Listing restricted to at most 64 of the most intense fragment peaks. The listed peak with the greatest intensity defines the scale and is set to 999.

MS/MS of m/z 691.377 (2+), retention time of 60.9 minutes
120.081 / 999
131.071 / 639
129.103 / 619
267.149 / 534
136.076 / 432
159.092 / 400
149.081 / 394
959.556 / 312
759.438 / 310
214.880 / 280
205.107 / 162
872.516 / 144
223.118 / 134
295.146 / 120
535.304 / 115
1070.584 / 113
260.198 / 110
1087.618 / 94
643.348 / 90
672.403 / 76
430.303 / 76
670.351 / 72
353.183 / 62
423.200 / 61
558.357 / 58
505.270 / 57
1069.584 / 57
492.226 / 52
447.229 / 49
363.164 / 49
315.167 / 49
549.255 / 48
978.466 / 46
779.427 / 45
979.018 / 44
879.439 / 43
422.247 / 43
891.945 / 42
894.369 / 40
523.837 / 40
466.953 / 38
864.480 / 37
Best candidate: FFQSISNQGLLK (99%)
Mods: none
Molecular formula: C64H100N16O18
Monoisotopic mass: 1380.7402 Da
Matched intensity: 55%
Backbone bonds with an ion: 8 of 11
Organism: Plasmodium falciparum
Stretches of unproven order: G9-L10, L11-K12
Marked peaks: 120.08 Imm-F, 129.10 y1-H2O, 260.20 y2, 267.15 a2, 295.15 b2, 315.17 internal ISN, 363.16 internal FQS, 423.20 b3, 430.30 y4, 492.23 b4-H2O, 535.30 y10-H2O^2+, 558.36 y5, 672.40 y6, 759.44 y7, 872.52 y8, 959.56 y9, 1069.58 y10-H2O, 1070.58 y10-NH3, 1087.62 y10

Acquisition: The material is from Plasmodium falciparum 3D7. Conditions of this sample: strain: 3D7. Cleavage enzyme: trypsin. For these measurements the instrument was Q Exactive HF-X and fragmentation was done by HCD.